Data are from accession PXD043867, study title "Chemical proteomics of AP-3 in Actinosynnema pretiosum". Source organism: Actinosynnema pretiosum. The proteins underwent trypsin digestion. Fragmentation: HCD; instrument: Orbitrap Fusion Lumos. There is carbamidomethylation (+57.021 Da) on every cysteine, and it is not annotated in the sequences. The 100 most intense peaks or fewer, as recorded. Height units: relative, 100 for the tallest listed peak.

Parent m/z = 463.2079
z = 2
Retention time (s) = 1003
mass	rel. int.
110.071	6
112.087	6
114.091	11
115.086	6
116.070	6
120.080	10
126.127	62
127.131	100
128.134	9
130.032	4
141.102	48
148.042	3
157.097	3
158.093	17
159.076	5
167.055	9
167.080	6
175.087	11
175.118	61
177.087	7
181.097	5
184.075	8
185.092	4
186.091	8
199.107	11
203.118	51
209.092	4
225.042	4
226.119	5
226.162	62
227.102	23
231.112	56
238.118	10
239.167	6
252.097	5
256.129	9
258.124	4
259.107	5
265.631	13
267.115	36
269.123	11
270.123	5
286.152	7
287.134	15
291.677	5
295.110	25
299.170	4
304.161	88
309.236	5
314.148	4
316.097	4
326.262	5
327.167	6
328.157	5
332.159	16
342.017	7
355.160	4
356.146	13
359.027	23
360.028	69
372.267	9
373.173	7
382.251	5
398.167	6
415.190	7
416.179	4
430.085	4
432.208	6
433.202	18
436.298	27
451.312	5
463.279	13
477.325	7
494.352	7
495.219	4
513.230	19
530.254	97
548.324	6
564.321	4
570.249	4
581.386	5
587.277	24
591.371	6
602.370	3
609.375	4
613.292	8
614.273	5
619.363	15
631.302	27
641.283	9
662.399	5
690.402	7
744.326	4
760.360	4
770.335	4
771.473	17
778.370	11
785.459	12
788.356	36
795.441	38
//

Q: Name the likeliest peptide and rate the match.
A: M(+15.99)FTPEER
How sure: 99%

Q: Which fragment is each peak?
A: y(4) 530.254, y(2) 304.161, y(1) 175.118, b(2)-CH4SO 231.112, a(2) 267.115, y(5) 631.302, b(2) 295.110, y(4)-NH3 513.230, y(3) 433.202, y(1)-NH3 158.093, b(3)-CH4SO 332.159, y(2)-NH3 287.134, y(4)++ 265.631, PEE internal 356.146, y(6) 778.370, immonium F 120.080, y(5)-H2O 613.292, y(2)-H2O 286.152, y(3)-H2O 415.190, immonium R-NH3 112.087, y(5)-NH3 614.273, y(6)-H2O 760.360, y(3)-NH3 416.179

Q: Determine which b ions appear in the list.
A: b2.

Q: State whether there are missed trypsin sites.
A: Zero missed sites.

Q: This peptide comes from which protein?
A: Nucleotidyltransferase domain-containing protein (KCV87_32920, A0AA45L6C0), residues 1 to 7.

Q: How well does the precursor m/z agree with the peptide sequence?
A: Calc. m/z 463.2078, error +0.1 ppm.